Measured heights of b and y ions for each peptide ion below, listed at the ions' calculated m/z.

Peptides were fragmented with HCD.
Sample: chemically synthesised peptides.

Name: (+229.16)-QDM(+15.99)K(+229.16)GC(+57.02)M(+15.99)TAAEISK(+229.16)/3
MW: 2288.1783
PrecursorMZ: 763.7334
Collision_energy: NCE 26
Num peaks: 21
358.229 27 b1
376.276 41 y1
463.308 86 y2
473.256 95 b2
489.278 14 b4²⁺
576.392 78 y3
597.804 15 b6²⁺
671.322 34 b7²⁺
705.434 71 y4
721.846 38 b8²⁺
757.364 87 b9²⁺
776.472 71 y5
792.883 75 b10²⁺
835.455 21 y11²⁺
847.509 43 y6
857.404 100 b11²⁺
908.972 90 y12²⁺
913.946 63 b12²⁺
948.556 26 y7
957.462 20 b13²⁺
966.486 41 y13²⁺

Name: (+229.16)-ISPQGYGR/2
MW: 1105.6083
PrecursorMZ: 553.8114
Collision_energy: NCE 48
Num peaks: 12
175.119 66 y1
232.140 15 y2
343.254 67 b1
395.204 9 y3
430.286 100 b2
452.225 28 y4
527.339 5 b3
580.284 8 y5
655.398 20 b4
677.337 41 y6
712.419 24 b5
764.369 23 y7

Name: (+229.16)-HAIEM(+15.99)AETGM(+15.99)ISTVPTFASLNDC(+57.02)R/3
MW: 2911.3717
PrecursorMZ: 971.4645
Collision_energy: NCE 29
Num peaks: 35
175.119 2 y1
335.150 19 y2
340.700 1 b4²⁺
367.229 2 b1
414.218 6 b5²⁺
438.266 4 b2
449.736 5 b6²⁺
514.258 10 b7²⁺
551.350 7 b3
564.219 3 y4
564.781 6 b8²⁺
590.774 6 y10²⁺
593.292 22 b9²⁺
666.810 44 b10²⁺
680.393 6 b4
723.352 12 b11²⁺
764.336 7 y6
766.868 3 b12²⁺
827.428 6 b5
835.373 8 y7
898.465 5 b6
982.441 8 y8
1027.508 14 b7
1083.489 5 y9
1128.556 6 b8
1180.542 100 y10
1181.522 39 y21²⁺
1185.577 5 b9
1279.610 8 y11
1332.613 5 b10
1380.658 8 y12
1445.697 2 b11
1467.690 13 y13
1580.774 2 y14
1732.845 1 b14

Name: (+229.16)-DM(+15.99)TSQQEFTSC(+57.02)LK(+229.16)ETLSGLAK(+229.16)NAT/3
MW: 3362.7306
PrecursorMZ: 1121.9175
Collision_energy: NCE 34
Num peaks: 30
345.197 100 b1
492.233 13 b2
593.280 12 b3
662.403 41 y4
680.312 9 b4
733.441 45 y5
808.371 16 b5
846.009 38 y12²⁺
846.525 29 y6
902.551 24 y13²⁺
903.546 47 y7
936.429 11 b6
982.566 21 y14²⁺
990.578 64 y8
1016.000 20 b13²⁺
1026.082 29 y15²⁺
1065.472 25 b7
1076.606 31 y16²⁺
1103.662 37 y9
1131.045 13 b15²⁺
1150.140 33 y17²⁺
1187.587 12 b16²⁺
1204.710 47 y10
1212.540 7 b8
1214.661 19 y18²⁺
1278.691 14 y19²⁺
1333.752 35 y11
1342.720 13 y20²⁺
1386.236 38 y21²⁺
1436.760 13 y22²⁺

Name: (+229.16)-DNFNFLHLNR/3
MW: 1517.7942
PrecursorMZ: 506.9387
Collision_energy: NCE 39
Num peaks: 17
175.119 25 y1
270.156 56 y4²⁺
289.162 19 y2
326.698 6 y5²⁺
345.197 16 b1
400.232 2 y6²⁺
402.246 58 y3
459.240 71 b2
539.305 100 y4
559.285 2 b7²⁺
606.308 43 b3
652.389 27 y5
720.351 68 b4
799.457 10 y6
867.420 20 b5
913.500 3 y7
980.504 5 b6

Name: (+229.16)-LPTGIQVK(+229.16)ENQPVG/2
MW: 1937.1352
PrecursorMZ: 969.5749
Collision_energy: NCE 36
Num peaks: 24
175.108 3 y2
272.160 16 y3
343.254 100 b1
400.219 2 y4
440.307 3 b2
541.355 5 b3
598.376 8 b4
648.426 9 b8²⁺
711.460 9 b5
712.948 9 b9²⁺
769.969 22 b10²⁺
798.451 4 y13²⁺
833.998 38 b11²⁺
839.519 11 b6
882.525 5 b12²⁺
932.059 7 b13²⁺
938.587 7 b7
1000.562 12 y7
1099.631 7 y8
1227.689 5 y9
1295.845 2 b8
1397.795 4 y11
1498.843 2 y12
1595.895 15 y13

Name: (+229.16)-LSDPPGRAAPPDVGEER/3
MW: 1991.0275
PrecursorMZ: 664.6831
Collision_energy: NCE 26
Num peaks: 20
175.119 10 y1
304.162 11 y2
343.254 5 b1
430.286 4 b2
449.717 2 y8²⁺
490.226 1 y4
545.313 100 b3
589.294 25 y5
627.315 1 y12²⁺
642.366 1 b4
675.842 2 y13²⁺
702.378 7 b12²⁺
704.321 1 y6
724.368 94 y14²⁺
780.423 1 b14²⁺
801.374 3 y7
844.944 2 b15²⁺
898.427 7 y8
969.464 3 y9
1040.501 4 y10

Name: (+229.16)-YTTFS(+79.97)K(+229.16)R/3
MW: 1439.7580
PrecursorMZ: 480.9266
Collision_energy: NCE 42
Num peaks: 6
175.119 90 y1
266.692 31 y2²⁺
393.234 62 b1
494.281 53 b2
595.329 100 b3
742.397 5 b4